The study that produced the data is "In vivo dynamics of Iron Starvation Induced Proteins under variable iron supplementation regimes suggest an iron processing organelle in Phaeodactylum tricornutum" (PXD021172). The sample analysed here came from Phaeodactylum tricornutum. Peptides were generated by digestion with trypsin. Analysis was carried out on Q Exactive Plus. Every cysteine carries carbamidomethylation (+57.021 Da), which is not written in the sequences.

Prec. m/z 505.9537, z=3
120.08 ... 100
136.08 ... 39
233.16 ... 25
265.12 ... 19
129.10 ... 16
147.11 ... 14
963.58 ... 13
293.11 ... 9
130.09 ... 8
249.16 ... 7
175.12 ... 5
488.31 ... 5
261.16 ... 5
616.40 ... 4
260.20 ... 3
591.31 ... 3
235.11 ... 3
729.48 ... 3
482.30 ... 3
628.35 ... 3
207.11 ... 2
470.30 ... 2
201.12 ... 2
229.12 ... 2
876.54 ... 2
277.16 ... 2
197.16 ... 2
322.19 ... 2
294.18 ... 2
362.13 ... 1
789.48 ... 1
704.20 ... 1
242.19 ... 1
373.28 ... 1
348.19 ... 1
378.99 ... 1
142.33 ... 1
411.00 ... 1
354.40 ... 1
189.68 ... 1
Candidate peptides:
- FLYESFLKDLLK, probability 99%
Mods: none | Calculated mass: 1514.8385 Da | Precursor error: +0.5 ppm | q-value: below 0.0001 | From protein: Receptor expression-enhancing protein (PTTT1_LOCUS26660, A0A8J9TNQ9) | Location: 107-118 | Neutral mass: 1514.839 Da
Assigned peaks:
120.08 ... 100 (Imm-F)
136.08 ... 39 (Imm-Y)
233.16 ... 25 (a2)
265.12 ... 19 (internal YE-CO)
129.10 ... 16 (y1-H2O)
147.11 ... 14 (y1)
963.58 ... 13 (y8)
293.11 ... 9 (internal YE)
130.09 ... 8 (y1-NH3)
249.16 ... 7 (internal LY-CO)
175.12 ... 5 (?)
488.31 ... 5 (y4)
261.16 ... 5 (b2)
616.40 ... 4 (y5)
260.20 ... 3 (y2)
591.31 ... 3 (?)
235.11 ... 3 (internal SF)
729.48 ... 3 (y6)
482.30 ... 3 (y8²⁺)
628.35 ... 3 (y10²⁺)
207.11 ... 2 (internal SF-CO)
470.30 ... 2 (y4-H2O)
201.12 ... 2 (internal DL-CO)
229.12 ... 2 (internal DL)
876.54 ... 2 (?)
277.16 ... 2 (internal LY)
197.16 ... 2 (?)
322.19 ... 2 (?)
294.18 ... 2 (?)
362.13 ... 1 (?)
789.48 ... 1 (?)
704.20 ... 1 (?)
242.19 ... 1 (y2-H2O)
373.28 ... 1 (y3)
348.19 ... 1 (internal SFL)
378.99 ... 1 (?)
142.33 ... 1 (?)
411.00 ... 1 (?)
354.40 ... 1 (?)
189.68 ... 1 (?)